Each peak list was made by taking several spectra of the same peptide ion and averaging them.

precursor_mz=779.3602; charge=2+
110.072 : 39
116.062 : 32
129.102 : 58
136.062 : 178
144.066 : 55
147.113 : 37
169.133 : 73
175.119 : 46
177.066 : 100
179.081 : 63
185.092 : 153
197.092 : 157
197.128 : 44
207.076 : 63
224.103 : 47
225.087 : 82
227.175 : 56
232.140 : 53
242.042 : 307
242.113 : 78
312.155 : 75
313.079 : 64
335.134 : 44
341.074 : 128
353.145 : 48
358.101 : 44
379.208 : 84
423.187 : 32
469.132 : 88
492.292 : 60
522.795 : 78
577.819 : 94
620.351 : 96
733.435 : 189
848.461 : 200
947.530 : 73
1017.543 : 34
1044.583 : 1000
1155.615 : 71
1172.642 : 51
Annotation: y1 +R 175.12, y2 +G 232.14, y3 +F 379.21, y4 +I 492.29, y5 +Q 620.35, y6 +I 733.44, y7 +D 848.46, y8 +V 947.53, y9 +P 1044.58, y9^2 522.80, y10 +Q 1172.64, y10-NH3 1155.62, y10-H2O^2 577.82, internal PV-CO 169.13, internal PV 197.13, internal PVD 312.16
Best candidate: M[+15.9949]S[+79.9663]AQPVDIQIFGR (99%)
Theoretical neutral mass: 1556.7058 Da
Intensity explained: 53%
Bond coverage: 10 of 12
Residues the ladder does not order: M1-A3

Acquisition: Sample species: Escherichia coli. Ions fragmented via HCD.